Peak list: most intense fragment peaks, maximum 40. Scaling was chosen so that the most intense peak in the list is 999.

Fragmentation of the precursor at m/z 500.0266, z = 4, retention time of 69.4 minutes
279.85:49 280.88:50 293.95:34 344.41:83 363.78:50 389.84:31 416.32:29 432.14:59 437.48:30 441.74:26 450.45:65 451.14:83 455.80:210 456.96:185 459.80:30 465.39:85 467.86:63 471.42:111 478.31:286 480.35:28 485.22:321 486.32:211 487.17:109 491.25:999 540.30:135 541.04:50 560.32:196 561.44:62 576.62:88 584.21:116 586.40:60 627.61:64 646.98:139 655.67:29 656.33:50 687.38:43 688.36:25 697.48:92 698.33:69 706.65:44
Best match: (+229.16)-QEVTGSSAVS(+79.97)PIRK(+229.16) - 90% / (+229.16)-QEVTGSS(+79.97)AVSPIRK(+229.16) - 5%
The fragments leave the site open.
Modified residues: a TMT 6/10/11-plex tag on the N-terminus, phosphorylation on S10 and a TMT 6/10/11-plex tag on K14; Calculated monoisotopic mass: 1996.0760 Da; Precursor error: +0.6 ppm; Share of listed intensity explained: 41%; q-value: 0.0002; Source protein: Connector enhancer of kinase suppressor of ras 2 (Cnksr2, Q80YA9); Protein positions: 747-760; Residues the ladder does not order: Q1-V3, G5-S6, A8-K14
Labelled peaks (first sequence): 491.25 = y7-98(2+), 646.98 = y10-18(2+), 540.30 = y7(2+), 584.21 = y8(2+), 471.42 = y11(3+), 697.48 = y11-18(2+), 344.41 = b4(2+), 586.40 = b3, 687.38 = b4, 459.80 = b7(2+), 688.36 = b4 M+1

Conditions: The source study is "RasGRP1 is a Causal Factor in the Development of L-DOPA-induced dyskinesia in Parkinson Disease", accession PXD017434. The sample under study is from Mus musculus. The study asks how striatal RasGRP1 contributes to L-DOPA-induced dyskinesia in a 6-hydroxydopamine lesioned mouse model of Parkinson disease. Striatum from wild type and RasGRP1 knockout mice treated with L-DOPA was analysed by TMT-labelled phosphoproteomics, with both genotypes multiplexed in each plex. Striatum lysed in RIPA, acetone precipitated, reduced/alkylated, trypsin digested, TMT labelled and pooled; phosphopeptides enriched with Fe-NTA; nanoLC on PepMap C18 (240 min gradient), Orbitrap Fusion SPS-MS3. The proteins were cleaved with trypsin. How were the spectra acquired? On Orbitrap Fusion, using CID. Fragment tolerance: 0.5 m/z.